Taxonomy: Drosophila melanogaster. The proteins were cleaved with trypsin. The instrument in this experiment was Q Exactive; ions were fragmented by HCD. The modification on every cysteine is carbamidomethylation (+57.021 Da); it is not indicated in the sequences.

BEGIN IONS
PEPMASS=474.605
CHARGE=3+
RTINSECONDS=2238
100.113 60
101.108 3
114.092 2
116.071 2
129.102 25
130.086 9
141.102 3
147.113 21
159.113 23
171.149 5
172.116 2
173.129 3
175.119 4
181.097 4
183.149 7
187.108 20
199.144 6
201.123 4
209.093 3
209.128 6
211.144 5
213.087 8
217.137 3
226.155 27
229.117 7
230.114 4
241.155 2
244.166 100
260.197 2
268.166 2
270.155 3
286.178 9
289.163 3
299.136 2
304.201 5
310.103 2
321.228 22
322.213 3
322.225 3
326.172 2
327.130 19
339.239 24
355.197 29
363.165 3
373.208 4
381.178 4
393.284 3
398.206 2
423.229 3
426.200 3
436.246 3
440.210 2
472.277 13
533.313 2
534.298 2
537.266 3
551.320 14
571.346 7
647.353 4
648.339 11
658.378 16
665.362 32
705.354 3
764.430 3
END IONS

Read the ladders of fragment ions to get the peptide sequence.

The 3+ precursor at m/z 474.605 corresponds to a neutral mass of 1420.793 Da.

y series read C-terminus first; origin at water plus a proton (19.018):
y1 147.113: +128.095 = K
y2 244.166: +97.053 = P
y3 373.208: +129.042 = E
y4 472.277: +99.069 = V
y5 571.346: +99.069 = V
y6 658.378: +87.032 = S
Difference between MH+ and the last y ion: 763.42 = an unread stretch

b series, N-terminal residue first, counted from a proton (1.007):
b2 226.155: +225.148 = maybe K + P; order not shown
b3 339.239: +113.084 = L/I
b5 551.320: +212.081 = maybe D + P; order not shown
b6 665.362: +114.042 = N
b7 764.430: +99.068 = V

Sequence with mass gaps: [gap 225.148]L[gap 212.081]NVSVVEPK. L is written for L/I.

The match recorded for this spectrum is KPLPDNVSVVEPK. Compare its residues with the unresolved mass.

KP accounts for the 225.148 gap (calc. 225.148).
PD accounts for the 212.081 gap (calc. 212.080).
Calculated mass 1420.793 Da; observed 1420.793 Da.

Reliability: 99%
Peaks accounted for:
- 101.11: a1
- 129.10: y1-18
- 130.09: y1-17
- 147.11: y1
- 171.15: int(VV-28)
- 183.15: int(PL-28)
- 187.11: y3^2
- 199.14: int(VV)
- 201.12: int(VE-28)
- 209.13: b2-17
- 211.14: int(PL)
- 213.09: int(PD)
- 226.16: b2
- 229.12: int(VE)
- 244.17: y2
- 286.18: y5^2
- 321.23: b3-18
- 322.21: b3-17
- 326.17: int(LPD)
- 327.13: int(PDN)
- 339.24: b3
- 355.20: y3-18
- 373.21: y3
- 426.20: int(PDNV)
- 436.25: y8^2
- 472.28: y4
- 533.31: b5-18
- 534.30: b5-17
- 537.27: int(PLPDN)
- 551.32: b5
- 571.35: y5
- 647.35: y12^2
- 648.34: b6-17
- 658.38: y6
- 665.36: b6
- 764.43: b7